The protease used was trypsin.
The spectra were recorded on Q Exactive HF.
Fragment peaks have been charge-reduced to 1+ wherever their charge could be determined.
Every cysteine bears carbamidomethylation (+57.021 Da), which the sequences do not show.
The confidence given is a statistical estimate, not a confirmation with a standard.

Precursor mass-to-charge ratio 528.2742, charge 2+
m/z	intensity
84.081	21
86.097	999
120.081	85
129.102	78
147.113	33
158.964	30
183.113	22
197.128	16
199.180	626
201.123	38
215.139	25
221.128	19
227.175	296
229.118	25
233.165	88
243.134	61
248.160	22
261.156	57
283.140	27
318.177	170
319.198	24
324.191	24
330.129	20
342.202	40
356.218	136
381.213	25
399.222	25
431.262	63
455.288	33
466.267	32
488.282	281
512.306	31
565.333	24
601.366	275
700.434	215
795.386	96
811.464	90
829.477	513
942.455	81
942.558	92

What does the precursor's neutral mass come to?
From (m/z − 1.00728) × 2 we get 1054.534 Da.

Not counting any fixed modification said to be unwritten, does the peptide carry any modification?
The answer is no.

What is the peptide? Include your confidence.
IFDDVFATK
Posterior probability: 0.99
Lower-ranked matches: none

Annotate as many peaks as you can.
{"y1": 147.11, "y2": 248.16, "y3": 319.20, "y4": 466.27, "y5": 565.33, "y7": 795.39, "y8": 942.46, "b2": 261.16, "y1-H2O": 129.10, "a2": 233.17, "internal DDV": 330.13, "imm(K-NH3)": 84.08, "imm(L/I)": 86.10, "imm(F)": 120.08}

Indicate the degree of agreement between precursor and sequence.
Error in ppm: +0.3 (calculated m/z 528.2740).

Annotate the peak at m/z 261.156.
For m/z 261.156, the assignment is b2: the first 2 residues (IF), charge 1+.

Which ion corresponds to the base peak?
m/z 86.097 is due to imm(L/I), that is, the immonium ion of leucine or isoleucine.

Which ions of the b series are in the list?
b2.